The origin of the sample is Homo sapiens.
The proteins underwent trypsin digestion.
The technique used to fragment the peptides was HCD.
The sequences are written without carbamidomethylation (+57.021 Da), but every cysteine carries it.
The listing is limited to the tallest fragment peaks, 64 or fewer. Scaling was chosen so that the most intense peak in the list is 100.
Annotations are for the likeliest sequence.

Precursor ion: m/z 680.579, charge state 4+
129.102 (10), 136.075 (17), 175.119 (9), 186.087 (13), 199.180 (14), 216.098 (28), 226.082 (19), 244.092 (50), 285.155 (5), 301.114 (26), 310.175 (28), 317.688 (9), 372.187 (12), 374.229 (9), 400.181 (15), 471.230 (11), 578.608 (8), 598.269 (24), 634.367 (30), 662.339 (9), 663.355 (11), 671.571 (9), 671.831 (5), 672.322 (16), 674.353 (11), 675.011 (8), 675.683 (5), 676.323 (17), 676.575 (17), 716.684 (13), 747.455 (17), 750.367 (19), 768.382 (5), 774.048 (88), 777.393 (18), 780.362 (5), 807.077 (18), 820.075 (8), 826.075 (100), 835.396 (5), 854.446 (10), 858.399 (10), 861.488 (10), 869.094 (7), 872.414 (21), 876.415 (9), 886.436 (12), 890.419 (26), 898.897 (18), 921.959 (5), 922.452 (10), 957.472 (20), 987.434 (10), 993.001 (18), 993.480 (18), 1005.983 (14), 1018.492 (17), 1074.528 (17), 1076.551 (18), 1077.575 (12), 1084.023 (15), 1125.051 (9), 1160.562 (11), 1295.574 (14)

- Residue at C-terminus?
  K (lysine).

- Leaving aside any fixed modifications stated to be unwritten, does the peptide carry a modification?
  Yes, it carries oxidation on M15.

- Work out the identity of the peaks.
  129.10 is y1-H2O, 136.08 is immonium Y, 216.10 is a2, 226.08 is b2-H2O, 244.09 is b2, 301.11 is b3, 310.18 is y2, 372.19 is a4, 400.18 is b4, 662.34 is y17+++, 676.32 is parent-NH3++++, 676.58 is parent-NH3++++ iso1, 716.68 is y18+++, 750.37 is y19+++, 774.05 is y20+++, 780.36 is y12++, 807.08 is y21+++, 826.08 is y22+++, 858.40 is b23+++, 869.09 is y23+++, 876.42 is y7-NH3, 886.44 is y14++, 921.96 is y15++, 957.47 is y16++, 993.00 is y17++, 1074.53 is y18++, 1084.02 is b20++, 1125.05 is y19++, 1160.56 is y20++

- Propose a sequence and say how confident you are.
  NEGVATYAAAVLFRM[+15.9949]SEDKPQDYK (99%)

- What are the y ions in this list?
  y2, y12, y14, y15, y16, y17, y18, y19, y20, y21, y22 and y23.

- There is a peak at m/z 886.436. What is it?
  The signal at m/z 886.436 corresponds to y14++, namely the last 14 residues (VLFRMSEDKPQDYK), charge 2+.